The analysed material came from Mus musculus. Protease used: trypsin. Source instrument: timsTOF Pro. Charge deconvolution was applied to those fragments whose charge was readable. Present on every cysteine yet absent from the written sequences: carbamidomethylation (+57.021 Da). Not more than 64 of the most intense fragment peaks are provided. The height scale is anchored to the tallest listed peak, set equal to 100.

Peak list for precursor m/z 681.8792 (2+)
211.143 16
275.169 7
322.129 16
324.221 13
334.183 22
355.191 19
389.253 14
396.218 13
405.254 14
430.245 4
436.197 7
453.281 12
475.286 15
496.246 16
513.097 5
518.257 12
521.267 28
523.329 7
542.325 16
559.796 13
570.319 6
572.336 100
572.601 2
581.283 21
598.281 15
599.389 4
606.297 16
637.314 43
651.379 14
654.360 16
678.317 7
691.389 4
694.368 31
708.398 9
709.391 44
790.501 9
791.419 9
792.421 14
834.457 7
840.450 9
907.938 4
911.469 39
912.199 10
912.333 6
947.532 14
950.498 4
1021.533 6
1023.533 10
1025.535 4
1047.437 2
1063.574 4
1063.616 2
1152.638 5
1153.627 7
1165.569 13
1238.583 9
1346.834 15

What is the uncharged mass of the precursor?
Neutral mass: 1361.744 Da; formula: (m/z − 1.00728) × 2.

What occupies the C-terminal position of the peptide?
Lysine (K)

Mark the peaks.
b2 = 211.143; y3 = 275.169; b3 = 324.221; b7(2+) = 396.218; y5 = 475.286; b5 = 523.329; y6 = 572.336; b6 = 654.360; y7-18 = 691.389; y7 = 709.391; b7 = 791.419; y8 = 840.450; y9 = 911.469; y10-18 = 1021.533; y11 = 1152.638

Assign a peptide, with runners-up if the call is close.
PLIQAMHPSLAGK (99%)